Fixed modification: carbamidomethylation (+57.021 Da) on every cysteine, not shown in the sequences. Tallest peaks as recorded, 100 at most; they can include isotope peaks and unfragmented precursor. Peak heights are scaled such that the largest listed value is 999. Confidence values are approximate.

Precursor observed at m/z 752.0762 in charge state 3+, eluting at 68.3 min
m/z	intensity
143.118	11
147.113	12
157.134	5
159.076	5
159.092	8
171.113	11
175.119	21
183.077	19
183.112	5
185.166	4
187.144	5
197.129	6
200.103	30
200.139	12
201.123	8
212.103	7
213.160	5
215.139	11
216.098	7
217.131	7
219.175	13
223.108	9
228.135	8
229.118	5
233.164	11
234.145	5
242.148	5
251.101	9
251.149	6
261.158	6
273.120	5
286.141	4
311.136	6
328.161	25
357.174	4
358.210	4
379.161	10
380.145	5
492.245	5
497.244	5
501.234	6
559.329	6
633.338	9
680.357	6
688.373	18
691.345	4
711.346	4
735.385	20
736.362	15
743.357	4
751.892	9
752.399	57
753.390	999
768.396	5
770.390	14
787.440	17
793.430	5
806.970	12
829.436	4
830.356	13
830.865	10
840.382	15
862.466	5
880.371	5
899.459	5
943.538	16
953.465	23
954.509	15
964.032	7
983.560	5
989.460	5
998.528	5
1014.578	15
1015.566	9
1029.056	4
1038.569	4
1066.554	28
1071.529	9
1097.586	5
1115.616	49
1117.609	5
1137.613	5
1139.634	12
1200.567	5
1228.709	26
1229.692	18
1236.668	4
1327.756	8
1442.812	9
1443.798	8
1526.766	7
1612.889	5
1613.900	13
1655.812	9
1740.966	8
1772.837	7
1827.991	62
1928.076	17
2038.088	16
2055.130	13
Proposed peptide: AQQVSQGLDVLTAK[Formyl]VENAARK (very likely)
Mods: formylation on K14
Elemental formula: C95H164N30O33
Calculated monoisotopic mass: 2253.2077 Da
Intensity explained: 19%
Bonds covered: 15 of 20
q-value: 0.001
Measured neutral mass: 2253.207 Da
Order not fixed by the main ion series: A1-Q2, G7-L8, N17-R20
Explained peaks:
* 1827.991 = y17
* 1115.616 = y10
* 200.103 = b2
* 1228.709 = y11
* 328.161 = b3
* 183.077 = b2-NH3
* 688.373 = y6
* 787.440 = y7
* 943.538 = y8
* 2038.088 = y19-NH3
* 1014.578 = y9
* 2055.130 = y19
* 147.113 = y1
* 806.970 = y15++
* 1442.812 = y13
* 1327.756 = y12
* 1740.966 = y16
* 964.032 = y18++
* 559.329 = y5
* 311.136 = b3-NH3
* 1097.586 = y10-H2O
* 862.466 = y16-NH3++
* 497.244 = b5-NH3
* 273.120 = internal SQG
* 1612.889 = y15
* 286.141 = internal GLD

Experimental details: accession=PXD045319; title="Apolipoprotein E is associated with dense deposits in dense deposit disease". The sample under study is from Homo sapiens. Recorded for this sample: material: laser-microdissected glomeruli (FFPE kidney biopsy); clinical group: C3 glomerulonephritis. Proteins were digested with trypsin.